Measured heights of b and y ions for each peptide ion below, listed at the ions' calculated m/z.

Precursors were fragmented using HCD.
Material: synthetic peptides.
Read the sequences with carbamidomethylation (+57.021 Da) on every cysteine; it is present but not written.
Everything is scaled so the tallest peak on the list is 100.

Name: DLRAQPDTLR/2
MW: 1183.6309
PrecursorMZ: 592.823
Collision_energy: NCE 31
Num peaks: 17
175.119 10 y1+
229.118 2 b2+
288.203 2 y2+
385.219 3 b3+
389.251 20 y3+
449.225 1 b8++
456.257 1 b4+
478.767 2 y8++
535.309 100 y9++
584.315 14 b5+
601.330 8 y5+
681.368 3 b6+
729.389 3 y6+
796.395 16 b7+
800.426 5 y7+
897.442 3 b8+
1010.527 4 b9+

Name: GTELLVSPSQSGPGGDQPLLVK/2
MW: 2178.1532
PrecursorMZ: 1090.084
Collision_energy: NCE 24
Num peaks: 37
147.113 4 y1+
246.181 7 y2+
288.119 6 b3+
359.265 6 y3+
401.203 15 b4+
514.287 25 b5+
569.402 13 y5+
613.356 30 b6+
697.461 8 y6+
700.388 22 b7+
740.394 21 y15++
783.910 30 y16++
797.440 2 b8+
812.488 1 y7+
833.444 8 y17++
869.509 2 y8+
884.472 1 b9+
889.986 7 y18++
946.528 4 y19++
1011.049 2 y20++
1012.531 3 b10+
1023.583 12 y10+
1080.605 15 y11+
1099.563 4 b11+
1156.584 3 b12+
1167.637 13 y12+
1295.695 4 y13+
1367.680 1 b15+
1382.727 5 y14+
1479.780 93 y15+
1482.707 2 b16+
1566.812 100 y16+
1610.766 5 b17+
1665.881 25 y17+
1778.965 4 y18+
1820.902 2 b19+
1933.987 2 b20+

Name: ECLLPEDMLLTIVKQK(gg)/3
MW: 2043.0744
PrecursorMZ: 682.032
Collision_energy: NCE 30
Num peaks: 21
261.156 19 y1+
290.081 30 b2+
365.235 3 y5++
389.214 25 y2+
403.165 41 b3+
415.758 5 y6++
472.300 5 y7++
516.249 18 b4+
517.309 51 y3+
616.378 87 y4+
729.462 47 y5+
764.924 100 y12++
821.466 23 y13++
830.509 92 y6+
857.371 25 b7+
878.008 4 y14++
943.594 44 y7+
988.411 44 b8+
1056.678 9 y8+
1101.495 13 b9+
1302.745 4 y10+

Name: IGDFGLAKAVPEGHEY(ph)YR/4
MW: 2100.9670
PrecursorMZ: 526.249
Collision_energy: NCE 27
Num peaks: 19
171.113 3 b2+
286.140 1 b3+
424.160 2 y5++
452.671 4 y6++
490.230 1 b5+
538.255 1 y13+++
557.263 3 y14+++
565.719 11 y8++
581.212 1 y3+
606.285 13 y15+++
615.253 1 y9++
644.628 15 y16+++
650.772 3 y10++
663.635 100 y17+++
710.255 2 y4+
714.819 3 y11++
750.338 4 y12++
835.390 3 y14++
1130.430 2 y8+

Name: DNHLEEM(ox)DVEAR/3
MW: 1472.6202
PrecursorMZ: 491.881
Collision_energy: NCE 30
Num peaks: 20
175.119 13 y1+
230.077 2 b2+
237.637 2 y4++
246.156 44 y2+
367.136 24 b3+
368.668 4 y6++
369.656 4 b6++
375.199 100 y3+
433.190 2 y7++
443.174 6 b7++
474.267 37 y4+
480.220 19 b4+
500.687 3 b8++
554.253 4 y9++
589.294 65 y5+
609.263 27 b5+
736.329 5 y6+
738.305 29 b6+
885.341 4 b7+
1000.368 17 b8+

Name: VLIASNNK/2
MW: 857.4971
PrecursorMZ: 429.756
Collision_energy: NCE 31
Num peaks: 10
147.113 59 y1+
213.160 100 b2+
261.156 77 y2+
323.680 5 y6++
326.244 9 b3+
375.199 38 y3+
462.231 53 y4+
533.268 46 y5+
646.352 55 y6+
759.436 14 y7+

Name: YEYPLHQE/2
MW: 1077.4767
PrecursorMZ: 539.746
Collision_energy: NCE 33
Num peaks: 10
276.119 9 y2+
293.113 100 b2+
312.161 17 y5++
393.693 5 y6++
413.178 69 y3+
456.177 6 b3+
526.262 13 y4+
623.315 93 y5+
786.378 82 y6+
915.421 11 y7+

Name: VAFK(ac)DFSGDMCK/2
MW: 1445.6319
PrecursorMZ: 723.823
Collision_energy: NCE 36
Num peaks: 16
147.113 16 y1+
171.113 37 b2+
307.143 77 y2+
318.181 39 b3+
438.184 39 y3+
488.287 3 b4+
553.211 11 y4+
565.236 3 y9++
603.314 3 b5+
610.232 31 y5+
697.264 58 y6+
844.333 63 y7+
959.360 100 y8+
1129.465 44 y9+
1276.534 14 y10+
1347.571 3 y11+

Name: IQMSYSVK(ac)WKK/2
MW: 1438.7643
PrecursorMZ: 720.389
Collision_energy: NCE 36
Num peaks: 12
147.113 15 y1+
242.150 100 b2+
275.208 21 y2+
373.190 3 b3+
461.287 40 y3+
534.298 5 y8++
631.393 41 y4+
730.461 14 y5+
817.493 29 y6+
980.556 22 y7+
1067.588 41 y8+
1198.629 44 y9+